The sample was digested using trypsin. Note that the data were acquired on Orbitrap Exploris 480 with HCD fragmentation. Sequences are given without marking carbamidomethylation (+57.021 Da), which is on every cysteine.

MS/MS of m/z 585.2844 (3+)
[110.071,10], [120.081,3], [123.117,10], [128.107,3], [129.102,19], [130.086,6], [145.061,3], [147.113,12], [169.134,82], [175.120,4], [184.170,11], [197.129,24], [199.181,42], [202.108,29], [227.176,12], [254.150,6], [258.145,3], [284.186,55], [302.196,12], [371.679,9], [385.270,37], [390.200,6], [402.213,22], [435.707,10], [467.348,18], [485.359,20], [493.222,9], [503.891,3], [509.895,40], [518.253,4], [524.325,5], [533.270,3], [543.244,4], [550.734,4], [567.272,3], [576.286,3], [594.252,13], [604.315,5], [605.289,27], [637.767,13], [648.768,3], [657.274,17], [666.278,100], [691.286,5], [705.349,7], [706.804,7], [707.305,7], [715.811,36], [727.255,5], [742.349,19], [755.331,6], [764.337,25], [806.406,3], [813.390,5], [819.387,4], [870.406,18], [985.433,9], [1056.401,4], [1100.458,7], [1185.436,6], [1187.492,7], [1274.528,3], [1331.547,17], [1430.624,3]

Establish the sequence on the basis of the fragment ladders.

In neutral form, the 3+ precursor at m/z 585.2844 has a mass of 1752.831 Da.

Start at 19.018 (water plus a proton) and follow the y series from the C-terminus:
y1 147.113: +128.095 = K
y3 390.200: +243.087 = possibly D + Q, or E + N, or G + W (order not shown)
y4 518.253: +128.053 = Q
y5 605.289: +87.036 = S
y6 742.349: +137.060 = H
y7 813.390: +71.041 = A
y8 870.406: +57.016 = G
y9 985.433: +115.027 = D
y10 1100.458: +115.025 = D
y11 1187.492: +87.034 = S
y12 1274.528: +87.036 = S
y13 1331.547: +57.019 = G
y14 1430.624: +99.077 = V
Subtracting the last y ion from MH+: 323.21 = an unassigned stretch

These singly charged ions give only part of the sequence: <323.21>VGSSDDGAHSQ<243.087>K.

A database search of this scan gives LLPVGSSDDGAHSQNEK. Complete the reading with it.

LLP accounts for the 323.21 gap (calc. 323.221).
NE accounts for the 243.087 gap (calc. 243.086).
Whole peptide: calculated 1752.828 Da, measured 1752.831.

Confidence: 0.99
Identified fragments: 110.071 Imm-H | 129.102 y(1)-H2O | 130.086 y(1)-NH3 | 145.061 internal GS | 147.113 y(1) | 169.134 internal PV-CO | 197.129 internal PV | 199.181 a(2) | 227.176 b(2) | 254.150 internal PVG | 258.145 y(2)-H2O | 371.679 y(6)²⁺ | 390.200 y(3) | 435.707 y(8)²⁺ | 493.222 y(9)²⁺ | 509.895 y(15)³⁺ | 518.253 y(4) | 543.244 internal PVGSSD | 550.734 y(10)²⁺ | 594.252 y(11)²⁺ | 605.289 y(5) | 637.767 y(12)²⁺ | 657.274 y(13)-H2O²⁺ | 666.278 y(13)²⁺ | 706.804 y(14)-H2O²⁺ | 707.305 y(14)-NH3²⁺ | 715.811 y(14)²⁺ | 742.349 y(6) | 755.331 y(15)-H2O²⁺ | 764.337 y(15)²⁺ | 813.390 y(7) | 870.406 y(8) | 985.433 y(9) | 1100.458 y(10) | 1187.492 y(11) | 1274.528 y(12) | 1331.547 y(13) | 1430.624 y(14)